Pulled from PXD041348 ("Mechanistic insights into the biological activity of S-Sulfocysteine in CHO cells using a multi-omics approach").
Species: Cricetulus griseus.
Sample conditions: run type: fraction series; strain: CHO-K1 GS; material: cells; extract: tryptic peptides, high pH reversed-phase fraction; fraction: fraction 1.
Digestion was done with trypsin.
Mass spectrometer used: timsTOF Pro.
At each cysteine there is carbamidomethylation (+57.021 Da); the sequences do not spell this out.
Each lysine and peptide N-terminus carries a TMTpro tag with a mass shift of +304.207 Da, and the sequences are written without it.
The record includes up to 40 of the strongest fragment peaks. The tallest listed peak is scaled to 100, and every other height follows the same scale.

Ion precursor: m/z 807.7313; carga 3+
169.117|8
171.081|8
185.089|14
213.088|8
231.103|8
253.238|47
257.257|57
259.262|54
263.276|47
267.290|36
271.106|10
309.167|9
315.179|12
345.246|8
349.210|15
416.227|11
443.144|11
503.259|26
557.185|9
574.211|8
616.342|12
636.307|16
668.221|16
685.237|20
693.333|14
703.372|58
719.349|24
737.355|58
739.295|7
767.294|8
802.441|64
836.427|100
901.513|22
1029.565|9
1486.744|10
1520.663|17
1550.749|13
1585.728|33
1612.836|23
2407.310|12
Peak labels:
- PD internal, 213.088
- y4, 416.227
- PDDD internal, 443.144
- y5, 503.259
- PDDDN internal, 557.185
- y6, 616.342
- b3, 636.307
- y7, 703.372
- b4-H2O, 719.349
- b4, 737.355
- y8, 802.441
- b5, 836.427
- y9, 901.513
- y10, 1029.565
- b11, 1520.663
- y15, 1585.728
Sequences that fit:
#1 CGNTVPDDDNQVVSLSPGSR (confidence 0.90)
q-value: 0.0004